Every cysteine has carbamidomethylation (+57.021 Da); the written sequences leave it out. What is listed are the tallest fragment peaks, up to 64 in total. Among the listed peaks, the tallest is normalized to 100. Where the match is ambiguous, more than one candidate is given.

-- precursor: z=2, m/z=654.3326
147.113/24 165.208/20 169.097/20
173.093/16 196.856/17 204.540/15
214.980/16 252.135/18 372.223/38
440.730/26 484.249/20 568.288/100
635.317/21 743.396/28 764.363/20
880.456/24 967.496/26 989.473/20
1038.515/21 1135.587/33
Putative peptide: ATPASHIEEPQK (near certain, 99%)
Modified residues: none; Calculated monoisotopic mass: 1306.6517 Da; Precursor mass error: -0.8 ppm; Backbone bonds with an ion: 7 of 11; Observed mass: 1306.651 Da; Residues whose order the peaks leave open: A1-T2, I7-E9, P10-Q11
Identified fragments: y1 (147.11); y3 (372.22); y6 (743.40); y7 (880.46); y7++ (440.73); y8 (967.50); y8++ (484.25); y9 (1038.52); y10 (1135.59); y10++ (568.29); b2 (173.09); b3-H2O (252.14); internal-PA (169.10); internal-PASHIE (635.32)

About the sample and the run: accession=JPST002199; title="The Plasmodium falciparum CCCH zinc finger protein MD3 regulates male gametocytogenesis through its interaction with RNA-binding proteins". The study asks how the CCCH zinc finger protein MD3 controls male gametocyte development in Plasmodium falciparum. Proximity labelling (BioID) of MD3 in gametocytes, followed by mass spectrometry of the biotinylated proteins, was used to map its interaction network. Conditions of this sample: organism: Plasmodium falciparum. Protease for the digest: trypsin. Fragmentation used: HCD.